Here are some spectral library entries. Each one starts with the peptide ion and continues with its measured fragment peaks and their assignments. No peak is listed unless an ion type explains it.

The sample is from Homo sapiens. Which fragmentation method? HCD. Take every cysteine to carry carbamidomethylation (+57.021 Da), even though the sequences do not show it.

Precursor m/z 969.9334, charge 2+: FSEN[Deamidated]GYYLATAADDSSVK
136.075   32 imm(Y), 147.113   10 y1, 207.112   12 a2, 217.098   19 b2-H2O, 235.107   14 b2,
333.211   4 y3, 336.117   11 N[Deamidated]GY internal, 346.139   15 b3-H2O, 420.243   20 y4, 465.159   4 EN[Deamidated]GY internal,
499.184   9 N[Deamidated]GYY internal, 535.274   16 y5, 536.196   4 b5, 650.298   18 y6, 681.242   8 b6-H2O,
721.333   34 y7, 792.371   33 y8, 844.317   4 b7-H2O, 852.876   11 y16^2, 862.322   5 b7,
893.418   73 y9, 964.453   100 y10, 1077.538   79 y11, 1240.604   63 y12, 1403.676   22 y13,
1575.699   26 y15
Certainty: firm